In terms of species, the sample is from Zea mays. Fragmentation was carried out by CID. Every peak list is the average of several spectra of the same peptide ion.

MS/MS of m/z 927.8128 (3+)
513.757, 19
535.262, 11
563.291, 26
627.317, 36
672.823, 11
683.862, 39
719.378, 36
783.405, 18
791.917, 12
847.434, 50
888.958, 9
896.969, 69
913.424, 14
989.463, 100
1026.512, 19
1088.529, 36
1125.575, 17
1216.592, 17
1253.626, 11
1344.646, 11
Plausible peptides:
1. RPTSAADDVLVQLAQQVPDELWAMK (highly likely, 90%)
Chemical formula: C122H197N33O39S; Monoisotopic mass: 2780.4167 Da; Order not fixed by the main ion series: R1-V9, P18-L21, W22-K25
Peak labels:
y4 535.262
y8 989.463
y9 1088.529
y10 1216.592
y11 1344.646
y11(2+) 672.823
b9 913.424
b10 1026.512
b10(2+) 513.757
b11 1125.575
b11(2+) 563.291
b12 1253.626
b12(2+) 627.317
b13(2+) 683.862
b14(2+) 719.378
b15(2+) 783.405
b16(2+) 847.434
b17(2+) 896.969